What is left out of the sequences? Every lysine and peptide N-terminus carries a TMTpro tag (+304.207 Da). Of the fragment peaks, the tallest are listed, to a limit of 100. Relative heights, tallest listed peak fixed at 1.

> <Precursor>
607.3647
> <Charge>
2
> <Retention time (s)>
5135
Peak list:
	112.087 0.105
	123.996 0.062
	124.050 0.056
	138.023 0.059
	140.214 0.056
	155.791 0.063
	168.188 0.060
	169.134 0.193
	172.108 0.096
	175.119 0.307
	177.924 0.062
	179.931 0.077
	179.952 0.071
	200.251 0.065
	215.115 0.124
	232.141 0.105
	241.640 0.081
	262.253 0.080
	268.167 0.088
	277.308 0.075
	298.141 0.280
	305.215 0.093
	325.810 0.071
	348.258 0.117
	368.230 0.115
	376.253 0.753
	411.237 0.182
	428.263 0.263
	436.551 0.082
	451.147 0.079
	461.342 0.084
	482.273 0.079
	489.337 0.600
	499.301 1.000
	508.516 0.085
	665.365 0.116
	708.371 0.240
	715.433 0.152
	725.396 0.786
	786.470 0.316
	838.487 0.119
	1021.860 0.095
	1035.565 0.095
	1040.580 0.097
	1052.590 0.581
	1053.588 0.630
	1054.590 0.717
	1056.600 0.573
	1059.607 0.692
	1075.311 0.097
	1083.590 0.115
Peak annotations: y1 175.119, y2 232.141, y4 428.263, y5 499.301, y7 725.396, y8 838.487, b1 376.253, b2 489.337, b4 715.433, b5 786.470, y2-NH3 215.115, y4-NH3 411.237, y5-NH3 482.273, y5-NH3++ 241.640, y7-NH3 708.371, a1 348.258, a2 461.342, int(APV) 268.167, int(PEA) 298.141, imm R-NH3 112.087, whole tag 305.215
Match: AIPEAPVGR
Match confidence: 0.99
Molecular formula: C48[13C]7H93N13[15N]2O15
Monoisotopic mass: 1212.7151 Da
Intensity explained: 53%
Backbone bonds with an ion: 6 of 8
Source protein: Immunoglobulin superfamily member 8 (Igsf8, Q8R366)
Residues: 203-211
Protein's organism: Mus musculus
Precursor neutral mass: 1212.715 Da

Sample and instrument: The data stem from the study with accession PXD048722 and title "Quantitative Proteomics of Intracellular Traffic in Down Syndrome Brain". The material is from Mus musculus. The sample: strain: Ts65Dn x B6C3F1 offspring; material: cerebral cortex synaptic fraction; extract: Triton-insoluble synaptic fraction. Protein cleavage by trypsin. MS/MS acquired on Orbitrap Fusion.